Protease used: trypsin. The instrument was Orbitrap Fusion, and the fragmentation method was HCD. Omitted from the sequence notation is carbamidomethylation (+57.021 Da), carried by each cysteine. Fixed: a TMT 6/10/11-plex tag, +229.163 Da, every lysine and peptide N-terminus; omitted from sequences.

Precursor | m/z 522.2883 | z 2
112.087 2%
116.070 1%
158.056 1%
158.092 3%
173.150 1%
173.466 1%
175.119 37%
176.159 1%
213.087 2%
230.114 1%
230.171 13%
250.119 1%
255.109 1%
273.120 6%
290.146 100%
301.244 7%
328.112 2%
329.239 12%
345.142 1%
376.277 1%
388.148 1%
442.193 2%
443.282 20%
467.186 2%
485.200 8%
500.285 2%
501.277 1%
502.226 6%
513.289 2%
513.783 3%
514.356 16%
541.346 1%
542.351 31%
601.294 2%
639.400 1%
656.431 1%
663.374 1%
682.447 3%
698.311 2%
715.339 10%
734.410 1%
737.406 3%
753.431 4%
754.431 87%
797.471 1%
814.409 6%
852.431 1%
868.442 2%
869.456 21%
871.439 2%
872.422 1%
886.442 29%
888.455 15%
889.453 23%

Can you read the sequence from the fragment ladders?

At charge 2+, a precursor m/z of 522.2883 gives a neutral mass of 1042.562 Da.

y ladder, starting at 19.018 for water plus a proton, read from the C-terminus:
y1 175.119: +156.101 = R
y2 290.146: +115.027 = D
y4 502.226: +212.080 = possibly D + P (order not shown)
y5 601.294: +99.068 = V
y6 715.339: +114.045 = N
Final y -> MH+: 328.23 = V with the terminal +229.16

b series (read from the N-terminus; start 1.007, a proton):
b1 329.239: +328.232 = V with the terminal +229.16
b2 443.282: +114.043 = N
b3 542.351: +99.069 = V
b4 639.400: +97.049 = P
b5 754.431: +115.031 = D
b6 869.456: +115.025 = D
Between the last b ion and the whole peptide (MH+ - H2O): 156.10 = R

The peptide VNVPDDR is the match, with a theoretical mass of 1042.561 Da.

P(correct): 0.99
Labelled peaks: 112.087 = immonium R-NH3 | 158.092 = y1-NH3 | 175.119 = y1 | 213.087 = int. PD | 230.171 = tag ion | 273.120 = y2-NH3 | 290.146 = y2 | 301.244 = a1 | 328.112 = int. PDD | 329.239 = b1 | 388.148 = y3-NH3 | 443.282 = b2 | 485.200 = y4-NH3 | 502.226 = y4 | 514.356 = a3 | 542.351 = b3 | 601.294 = y5 | 639.400 = b4 | 698.311 = y6-NH3 | 715.339 = y6 | 737.406 = b5-NH3 | 754.431 = b5 | 852.431 = b6-NH3 | 869.456 = b6